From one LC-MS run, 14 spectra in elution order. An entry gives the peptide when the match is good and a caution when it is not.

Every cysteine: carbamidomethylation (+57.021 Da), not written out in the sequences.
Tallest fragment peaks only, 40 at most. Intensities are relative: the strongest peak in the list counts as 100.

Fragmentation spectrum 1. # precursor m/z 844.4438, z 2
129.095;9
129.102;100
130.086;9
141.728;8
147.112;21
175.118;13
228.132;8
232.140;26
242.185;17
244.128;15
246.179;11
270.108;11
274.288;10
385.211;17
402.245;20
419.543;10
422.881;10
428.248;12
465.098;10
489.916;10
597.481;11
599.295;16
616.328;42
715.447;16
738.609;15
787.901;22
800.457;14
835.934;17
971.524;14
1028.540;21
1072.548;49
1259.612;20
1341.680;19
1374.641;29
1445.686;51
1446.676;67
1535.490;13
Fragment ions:
mz,ion
175.118,y1+
232.140,y2+
402.245,y4+
715.447,y7+
1259.612,y12+
1374.641,y13+
1445.686,y14+
242.185,b2+
428.248,b4+
228.132,AVG internal
Matches:
  IKADGENDESIIAVGR with an M+1 precursor (90%)

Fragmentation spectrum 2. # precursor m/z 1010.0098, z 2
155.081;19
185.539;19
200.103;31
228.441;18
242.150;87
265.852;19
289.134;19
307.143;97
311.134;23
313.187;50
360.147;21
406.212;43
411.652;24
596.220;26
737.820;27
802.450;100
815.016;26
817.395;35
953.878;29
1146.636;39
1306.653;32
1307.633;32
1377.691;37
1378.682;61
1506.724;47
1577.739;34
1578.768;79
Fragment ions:
mz,ion
307.143,y2+
406.212,y3+
802.450,y7+
1306.653,y11+
1377.691,y12+
1506.724,y13+
242.150,b3+
313.187,b4+
289.134,y2-H2O+
200.103,AQ internal
1378.682,y12+ isotope
Matches:
  GALAQAEACTDKPSVLVCK with an M+1 precursor (99%)

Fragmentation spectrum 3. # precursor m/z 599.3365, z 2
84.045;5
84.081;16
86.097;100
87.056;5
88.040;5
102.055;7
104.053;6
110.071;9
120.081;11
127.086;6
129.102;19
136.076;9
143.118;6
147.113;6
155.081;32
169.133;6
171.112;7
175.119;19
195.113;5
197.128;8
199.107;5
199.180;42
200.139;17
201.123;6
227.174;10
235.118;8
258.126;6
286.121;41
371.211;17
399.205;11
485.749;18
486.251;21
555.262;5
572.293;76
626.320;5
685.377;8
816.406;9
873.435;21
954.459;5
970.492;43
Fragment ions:
mz,ion
175.119,y1+
572.293,y4+
685.377,y5+
873.435,y7+
970.492,y8+
485.749,y8++
227.174,b2+
555.262,y4-NH3+
199.180,a2+
127.086,PG-CO internal
155.081,PG internal
235.118,PH internal
286.121,PGM internal
399.205,IPGM internal
86.097,Imm-L/I
104.053,Imm-M
110.071,Imm-H
136.076,Imm-Y
486.251,y8++ isotope
Matches:
  IIPGMIPHYR with an M+1 precursor (99%)

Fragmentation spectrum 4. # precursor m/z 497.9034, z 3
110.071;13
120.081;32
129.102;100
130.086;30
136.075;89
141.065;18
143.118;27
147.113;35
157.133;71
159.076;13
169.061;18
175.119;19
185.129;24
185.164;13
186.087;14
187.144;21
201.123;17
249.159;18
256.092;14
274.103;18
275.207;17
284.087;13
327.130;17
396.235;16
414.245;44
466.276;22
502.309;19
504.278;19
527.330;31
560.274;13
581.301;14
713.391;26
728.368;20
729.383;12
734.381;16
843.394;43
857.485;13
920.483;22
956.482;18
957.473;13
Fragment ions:
mz,ion
175.119,y1+
466.276,y3+
581.301,y4+
728.368,y5+
843.394,y6+
956.482,y7+
560.274,y8++
186.087,b2+
169.061,b2-NH3+
284.087,b3-NH3+
120.081,Imm-F
136.075,Imm-Y
Matches:
  ANDAYLDFDKYR with an M+1 precursor (99%)

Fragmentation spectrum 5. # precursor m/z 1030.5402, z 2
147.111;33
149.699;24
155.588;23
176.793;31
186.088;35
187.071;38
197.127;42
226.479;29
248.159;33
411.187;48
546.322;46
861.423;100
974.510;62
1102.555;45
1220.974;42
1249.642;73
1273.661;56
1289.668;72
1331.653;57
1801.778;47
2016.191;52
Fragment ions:
mz,ion
147.111,y1+
248.159,y2+
546.322,y5+
861.423,b7+
974.510,b8+
1102.555,b9+
1249.642,b10+
Matches:
  RYIAQNDIQFYTINATK with an M+1 precursor (90%)

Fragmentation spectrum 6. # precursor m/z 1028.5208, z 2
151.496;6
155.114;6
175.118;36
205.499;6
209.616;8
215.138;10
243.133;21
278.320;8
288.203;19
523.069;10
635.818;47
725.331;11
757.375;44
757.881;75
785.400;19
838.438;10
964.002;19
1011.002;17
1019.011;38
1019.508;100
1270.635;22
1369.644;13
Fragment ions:
mz,ion
175.118,y1+
288.203,y2+
725.331,y5+
838.438,y6+
1270.635,y9+
635.818,y9++
757.375,y11++
243.133,b2+
785.400,b7+
215.138,a2+
1019.011,precursor-H2O++
1019.508,precursor-NH3++
757.881,y11++ isotope
Matches:
  EILADKDFREIYNCIR with an M+1 precursor (90%)

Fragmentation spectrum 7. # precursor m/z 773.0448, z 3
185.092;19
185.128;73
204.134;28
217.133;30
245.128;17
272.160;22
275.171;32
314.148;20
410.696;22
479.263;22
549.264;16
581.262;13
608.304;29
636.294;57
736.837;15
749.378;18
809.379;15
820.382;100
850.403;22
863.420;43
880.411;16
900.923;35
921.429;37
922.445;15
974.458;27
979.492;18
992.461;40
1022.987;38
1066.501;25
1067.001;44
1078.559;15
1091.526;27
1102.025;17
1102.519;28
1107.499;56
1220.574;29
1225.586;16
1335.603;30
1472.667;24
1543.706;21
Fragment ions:
mz,ion
204.134,y2+
275.171,y3+
479.263,y5+
608.304,y6+
820.382,y8+
410.696,y8++
921.429,y9+
1107.499,y11+
1220.574,y12+
1335.603,y13+
1472.667,y14+
736.837,y14++
1543.706,y15+
850.403,y17++
900.923,y18++
974.458,y19++
1022.987,y20++
1066.501,y21++
1102.025,y22++
185.128,b2+
272.160,b3+
185.092,SP internal
217.133,PF-CO internal
245.128,PF internal
1067.001,y21++ isotope
1102.519,y22++ isotope
Matches:
  IASPFTGVAHDLGETPDEGFAGK with an M+1 precursor (99%)

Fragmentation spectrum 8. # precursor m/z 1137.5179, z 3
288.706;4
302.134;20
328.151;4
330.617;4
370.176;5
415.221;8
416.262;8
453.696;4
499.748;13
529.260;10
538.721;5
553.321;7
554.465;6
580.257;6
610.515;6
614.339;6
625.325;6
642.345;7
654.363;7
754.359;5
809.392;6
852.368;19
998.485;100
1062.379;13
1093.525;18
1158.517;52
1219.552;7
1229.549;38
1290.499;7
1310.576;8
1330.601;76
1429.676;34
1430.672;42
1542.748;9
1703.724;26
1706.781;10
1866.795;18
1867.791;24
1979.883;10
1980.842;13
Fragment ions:
mz,ion
416.262,y3+
553.321,y4+
654.363,y5+
998.485,y8+
499.748,y8++
1158.517,y9+
1229.549,y10+
1330.601,y11+
1429.676,y12+
1542.748,y13+
302.134,b3+
415.221,b4+
529.260,b5+
642.345,b6+
1703.724,b15+
852.368,b15++
1866.795,b16+
1979.883,b17+
1310.576,y22-H2O++
625.325,b6-NH3+
754.359,b7-NH3+
1430.672,y12+ isotope
1867.791,b16+ isotope
Matches:
  TAELNIEAMHAEDYDYIVTACPSCTHQLR with an M+2 precursor (99%)

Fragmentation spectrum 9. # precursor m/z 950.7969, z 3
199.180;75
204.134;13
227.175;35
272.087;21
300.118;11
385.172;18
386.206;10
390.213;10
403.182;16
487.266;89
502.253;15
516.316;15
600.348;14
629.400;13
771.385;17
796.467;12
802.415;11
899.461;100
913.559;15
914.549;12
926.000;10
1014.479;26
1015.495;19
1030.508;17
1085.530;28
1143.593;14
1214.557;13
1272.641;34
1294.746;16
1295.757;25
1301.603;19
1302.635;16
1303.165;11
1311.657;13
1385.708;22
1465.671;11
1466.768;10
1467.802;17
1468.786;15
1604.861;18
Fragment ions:
mz,ion
204.134,y2+
390.213,y3+
487.266,y4+
600.348,y5+
802.415,y7+
899.461,y8+
1014.479,y9+
1085.530,y10+
1214.557,y11+
1301.603,y12+
403.182,b4+
502.253,b5+
1030.508,b10+
1143.593,b11+
1272.641,b12+
1385.708,b13+
272.087,b3-H2O+
385.172,b4-H2O+
1015.495,b19-H2O++
300.118,DPS internal
Matches:
  DSSIVVDGKEIEIYSEADPSDLPWGK with an M+1 precursor (99%)

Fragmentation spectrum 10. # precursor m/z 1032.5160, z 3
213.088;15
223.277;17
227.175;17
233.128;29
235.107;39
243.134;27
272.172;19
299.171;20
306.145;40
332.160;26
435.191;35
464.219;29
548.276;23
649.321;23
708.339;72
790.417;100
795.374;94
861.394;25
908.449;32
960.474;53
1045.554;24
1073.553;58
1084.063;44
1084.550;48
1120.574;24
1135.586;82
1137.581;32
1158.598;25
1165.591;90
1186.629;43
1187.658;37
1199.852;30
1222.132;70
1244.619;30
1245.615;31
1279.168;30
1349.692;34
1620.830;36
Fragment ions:
mz,ion
464.219,y4+
306.145,y5++
708.339,y6+
795.374,y7+
908.449,y8+
1135.586,y11+
1620.830,y17+
649.321,b5+
861.394,b7+
960.474,b8+
1073.553,b9+
1186.629,b10+
1045.554,a9+
332.160,SPF internal
Matches:
  KYDIEPDVIIGCAGGGSNLGGLISPFMGEK with an M+1 precursor (90%)

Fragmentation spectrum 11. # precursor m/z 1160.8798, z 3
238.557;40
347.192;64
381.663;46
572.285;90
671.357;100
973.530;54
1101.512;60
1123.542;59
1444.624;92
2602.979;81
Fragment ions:
mz,ion
347.192,y3+
1444.624,y12+
572.285,b6+
671.357,b7+
Matches:
  VGACLAVPDDQPGLSNWLAAGGYDWDQYIAEK with an M+1 precursor (55%)
  none of these (45%)

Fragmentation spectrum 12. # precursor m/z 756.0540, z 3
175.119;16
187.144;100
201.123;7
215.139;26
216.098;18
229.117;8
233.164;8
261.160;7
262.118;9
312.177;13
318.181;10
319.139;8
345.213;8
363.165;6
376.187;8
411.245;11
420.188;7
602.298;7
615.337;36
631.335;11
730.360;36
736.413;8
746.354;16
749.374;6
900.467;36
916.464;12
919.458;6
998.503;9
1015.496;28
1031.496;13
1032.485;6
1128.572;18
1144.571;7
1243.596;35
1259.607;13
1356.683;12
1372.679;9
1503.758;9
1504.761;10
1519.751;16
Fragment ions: none made
Matches: no peptide assigned

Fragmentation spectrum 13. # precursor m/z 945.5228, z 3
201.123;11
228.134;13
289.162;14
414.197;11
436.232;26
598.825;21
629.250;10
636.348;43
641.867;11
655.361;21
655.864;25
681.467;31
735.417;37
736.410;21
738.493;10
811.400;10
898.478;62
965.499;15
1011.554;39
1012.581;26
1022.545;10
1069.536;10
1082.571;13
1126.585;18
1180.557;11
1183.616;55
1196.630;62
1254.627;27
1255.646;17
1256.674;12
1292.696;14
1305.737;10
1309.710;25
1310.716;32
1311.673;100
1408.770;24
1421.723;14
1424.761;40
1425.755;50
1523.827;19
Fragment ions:
mz,ion
289.162,y3+
436.232,y4+
636.348,y6+
735.417,y7+
898.478,y8+
1011.554,y9+
1126.585,y10+
1183.616,y11+
1311.673,y13+
1424.761,y14+
1523.827,y15+
681.467,b6+
738.493,b7+
1082.571,b11+
1196.630,b12+
598.825,b12++
1309.710,b13+
655.361,b13++
1408.770,b14+
1292.696,b13-NH3+
201.123,VT internal
228.134,LN internal
655.864,b13++ isotope
1310.716,b13+ isotope
1425.755,y14+ isotope
Matches:
  KLLNLVGGGDDNIVLGAGDLYVTVFGGR with an M+2 precursor (90%)

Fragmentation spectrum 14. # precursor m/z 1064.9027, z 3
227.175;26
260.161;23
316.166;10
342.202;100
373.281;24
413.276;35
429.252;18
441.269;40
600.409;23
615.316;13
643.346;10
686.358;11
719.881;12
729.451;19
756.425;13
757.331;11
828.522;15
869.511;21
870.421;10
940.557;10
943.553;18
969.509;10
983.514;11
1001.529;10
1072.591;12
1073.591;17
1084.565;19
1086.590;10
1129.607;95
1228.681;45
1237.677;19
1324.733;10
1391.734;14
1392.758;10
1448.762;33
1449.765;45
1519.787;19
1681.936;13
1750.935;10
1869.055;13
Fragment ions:
mz,ion
373.281,y3+
600.409,y5+
729.451,y6+
828.522,y7+
943.553,y8+
1072.591,y9+
1129.607,y10+
1228.681,y11+
1391.734,y12+
1448.762,y13+
1519.787,y14+
227.175,b2+
342.202,b3+
441.269,b4+
756.425,b7+
869.511,b8+
940.557,b9+
413.276,a4+
316.166,PFA internal
429.252,PFAI internal
615.316,PFAIAD internal
1073.591,y9+ isotope
1449.765,y13+ isotope
Matches:
  ILDVPFAIADATTLTEAGYVGEDVENILLK with an M+2 precursor (99%)

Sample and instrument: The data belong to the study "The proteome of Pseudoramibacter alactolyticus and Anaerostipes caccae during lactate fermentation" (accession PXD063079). The study's record names Anaerostipes caccae and Pseudoramibacter alactolyticus. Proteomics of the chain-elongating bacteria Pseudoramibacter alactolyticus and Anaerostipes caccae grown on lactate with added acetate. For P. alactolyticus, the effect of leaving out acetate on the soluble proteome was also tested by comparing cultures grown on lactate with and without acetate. Mid-exponential cell pellets lysed by bead beating in deoxycholate/B-PER, TCA precipitation, reduction/alkylation, trypsin digestion, C18 tip cleanup; label-free nanoLC-MS/MS on Q Exactive, C18, positive mode, Top10 DDA. Recorded for this sample: material: cells; time: mid-exponential phase. For digestion, trypsin was used. Recorded with HCD fragmentation (instrument: Q Exactive).